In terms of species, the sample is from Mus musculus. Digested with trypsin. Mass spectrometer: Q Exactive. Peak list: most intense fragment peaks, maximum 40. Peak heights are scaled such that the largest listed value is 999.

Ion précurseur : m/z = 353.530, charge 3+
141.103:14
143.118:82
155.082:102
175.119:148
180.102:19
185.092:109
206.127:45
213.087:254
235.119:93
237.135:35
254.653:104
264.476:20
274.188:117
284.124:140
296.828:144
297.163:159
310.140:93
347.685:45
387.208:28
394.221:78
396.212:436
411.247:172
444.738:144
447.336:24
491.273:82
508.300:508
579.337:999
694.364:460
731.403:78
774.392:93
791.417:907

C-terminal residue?
R, arginine.

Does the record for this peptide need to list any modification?
Nope.

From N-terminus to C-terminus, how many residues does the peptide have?
10 residues.

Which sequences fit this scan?
LGPPDAPHVR, 99%

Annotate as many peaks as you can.
  143.118 a2
  155.082 int(GP)
  175.119 y1
  185.092 int(PD-CO)
  206.127 y3(2+)
  213.087 int(PD)
  235.119 int(PH)
  237.135 int(HV)
  254.653 y4(2+)
  264.476 y7(3+)
  274.188 y2
  284.124 int(PDA)
  296.828 y8(3+)
  297.163 y8(3+) M+1
  310.140 int(PPD)
  347.685 y6(2+)
  387.208 y7-H2O(2+)
  394.221 y3-NH3
  396.212 y7(2+)
  411.247 y3
  444.738 y8(2+)
  491.273 y4-NH3
  508.300 y4
  579.337 y5
  694.364 y6
  774.392 y7-NH3
  791.417 y7